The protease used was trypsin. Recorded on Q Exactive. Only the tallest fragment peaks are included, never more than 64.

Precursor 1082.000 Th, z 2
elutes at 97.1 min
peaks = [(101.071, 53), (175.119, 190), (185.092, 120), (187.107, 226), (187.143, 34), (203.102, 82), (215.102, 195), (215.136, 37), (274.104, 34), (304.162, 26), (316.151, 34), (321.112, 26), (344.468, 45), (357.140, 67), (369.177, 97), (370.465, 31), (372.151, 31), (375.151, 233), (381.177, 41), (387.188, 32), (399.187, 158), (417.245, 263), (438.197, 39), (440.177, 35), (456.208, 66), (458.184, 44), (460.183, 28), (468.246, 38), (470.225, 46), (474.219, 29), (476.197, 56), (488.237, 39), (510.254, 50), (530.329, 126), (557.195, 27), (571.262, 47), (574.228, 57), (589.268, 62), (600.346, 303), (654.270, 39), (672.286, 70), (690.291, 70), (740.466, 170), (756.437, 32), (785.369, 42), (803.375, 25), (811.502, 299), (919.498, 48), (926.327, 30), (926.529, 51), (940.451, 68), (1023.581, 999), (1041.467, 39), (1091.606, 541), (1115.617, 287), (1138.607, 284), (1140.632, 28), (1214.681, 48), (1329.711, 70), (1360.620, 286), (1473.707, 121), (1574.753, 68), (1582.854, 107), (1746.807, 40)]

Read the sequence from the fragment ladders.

The neutral mass calculated from the precursor m/z 1082.000 and charge 2+ is 2161.985 Da.

y series, read from the C-terminus, starting from water plus a proton (19.018):
y1 175.119: +156.101 = R
y2 304.162: +129.043 = E
y3 417.245: +113.083 = L/I
y4 530.329: +113.084 = L/I
y6 740.466: +210.137 = possibly L/I + P (order not shown)
y7 811.502: +71.036 = A
y8 926.529: +115.027 = D
y9 1023.581: +97.052 = P
y10 1138.607: +115.026 = D
y11 1360.620: +222.013 = C(+119.00)
y12 1473.707: +113.087 = L/I
y13 1574.753: +101.046 = T
y15 1746.807: +172.054 = possibly D + G (order not shown)
MH+ minus the last y ion: 416.19 = a stretch of undetermined residues

From a start of one proton (1.007), the b ions read from the N-terminal end:
b2 215.102: +214.095 = possibly D + V (order not shown)
b3 316.151: +101.049 = T
b5 474.219: +158.068 = possibly A + S, or G + T (order not shown)
b7 690.291: +216.072 = possibly D + T, or E + S (order not shown)
b8 803.375: +113.084 = L/I

Joining the ladders at b 316.151 and y 1746.807: 101.04 = T
Joining the ladders at b 474.219 and y 1746.807: 57.03 = G
Joining the ladders at b 474.219 and y 1574.753: 115.03 = D

Sequence with mass gaps: <214.095>TTGDTLC[+119.0041]DPDA<210.137>LLER. L stands for leucine or isoleucine, which have the same mass.

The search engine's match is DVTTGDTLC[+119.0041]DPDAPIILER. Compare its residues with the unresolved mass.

DV accounts for the 214.095 gap (calc. 214.095).
PI accounts for the 210.137 gap (calc. 210.137).
Total: 2161.987 Da calculated, 2161.985 Da from the precursor.

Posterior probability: 90%
Matched peaks:
y1: 175.12
y2: 304.16
y3: 417.25
y4: 530.33
y6: 740.47
y7: 811.50
y8: 926.53
y9: 1023.58
y10: 1138.61
y11: 1360.62
y12: 1473.71
y13: 1574.75
y15: 1746.81
b2: 215.10
b3: 316.15
b5: 474.22
b7: 690.29
b8: 803.38
b4-H2O: 399.19
b5-H2O: 456.21
b7-H2O: 672.29
b8-H2O: 785.37
a2: 187.11
int TT-H2O: 185.09
int TT: 203.10
int TGD: 274.10
int TTGD: 375.15
int PDAP: 381.18
int GDTL: 387.19